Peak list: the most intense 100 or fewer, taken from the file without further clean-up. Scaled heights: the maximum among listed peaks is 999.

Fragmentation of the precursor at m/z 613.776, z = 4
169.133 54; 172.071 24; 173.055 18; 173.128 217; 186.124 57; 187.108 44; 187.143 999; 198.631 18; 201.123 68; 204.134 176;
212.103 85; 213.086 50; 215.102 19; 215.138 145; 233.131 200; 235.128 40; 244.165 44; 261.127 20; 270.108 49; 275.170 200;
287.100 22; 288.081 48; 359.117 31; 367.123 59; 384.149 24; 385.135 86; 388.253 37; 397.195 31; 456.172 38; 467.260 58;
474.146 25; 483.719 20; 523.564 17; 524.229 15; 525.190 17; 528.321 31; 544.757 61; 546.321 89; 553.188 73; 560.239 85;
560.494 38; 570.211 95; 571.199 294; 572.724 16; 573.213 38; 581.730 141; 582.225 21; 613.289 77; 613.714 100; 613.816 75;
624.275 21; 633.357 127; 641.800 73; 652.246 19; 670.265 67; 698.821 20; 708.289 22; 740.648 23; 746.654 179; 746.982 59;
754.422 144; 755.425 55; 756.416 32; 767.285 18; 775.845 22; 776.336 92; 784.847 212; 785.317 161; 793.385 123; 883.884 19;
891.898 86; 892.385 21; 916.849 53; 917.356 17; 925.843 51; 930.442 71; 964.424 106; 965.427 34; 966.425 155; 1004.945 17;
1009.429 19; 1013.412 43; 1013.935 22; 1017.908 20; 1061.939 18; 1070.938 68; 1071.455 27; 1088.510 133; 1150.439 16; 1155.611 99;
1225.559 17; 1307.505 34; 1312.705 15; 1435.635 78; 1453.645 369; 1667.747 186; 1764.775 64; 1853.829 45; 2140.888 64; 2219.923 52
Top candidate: TIPN(+0.98)GDADVDGNGHGTHC(+57.02)SGTIAGK 0.90
Source protein: Uncharacterized protein (SMACR_01351, A0A8S8ZR45); Measured neutral mass: 2451.075 Da; Order not fixed by the main ion series: T1-I2, N4-D6, G15-T16, G20-T21, G24-K25
Fragment assignments: 204.134 y2, 275.170 y3, 388.253 y4, 546.321 y6, 633.357 y7, 793.385 y8, 397.195 y8++, 930.442 y9, 1088.510 y11, 544.757 y11++, 1225.559 y12, 641.800 y13++, 698.821 y14++, 1453.645 y15, 784.847 y16++, 523.564 y16+++, 1667.747 y17, 891.898 y18++, 1853.829 y19, 2140.888 y22, 1070.938 y22++, 746.654 y23+++, 560.239 y23++++, 215.138 b2, 785.317 b8, 186.124 y2-H2O, 187.108 y2-NH3, 528.321 y6-H2O, 1435.635 y15-H2O, 775.845 y16-H2O++, 776.336 y16-NH3++, 1764.775 y18-H2O, 1061.939 y22-H2O++, 2219.923 y23-H2O, 187.143 a2, 172.071 internal-GN, 173.055 internal-N(+0.98)G, 213.086 internal-PN(+0.98), 215.102 internal-DV, 270.108 internal-PN(+0.98)G, 287.100 internal-DGN, 288.081 internal-N(+0.98)GD, 359.117 internal-N(+0.98)GDA, 385.135 internal-PN(+0.98)GD, 456.172 internal-PN(+0.98)GDA, 571.199 internal-PN(+0.98)GDAD, 560.494 y23++++ isotope, 746.982 y23+++ isotope

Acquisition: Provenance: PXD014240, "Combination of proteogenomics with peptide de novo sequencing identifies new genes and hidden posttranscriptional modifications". The sample analysed here came from Sordaria macrospora. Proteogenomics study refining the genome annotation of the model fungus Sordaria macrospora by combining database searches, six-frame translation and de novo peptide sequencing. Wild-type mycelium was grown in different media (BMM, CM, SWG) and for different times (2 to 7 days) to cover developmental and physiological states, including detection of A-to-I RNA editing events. The sample: strain: R19027 (wild type); genotype: wild type; genome: PRJNA391581; material: mycelium; time: 7 days; medium: BMM liquid medium; method: trypsin digestion, pH 8. Digestion enzyme: trypsin.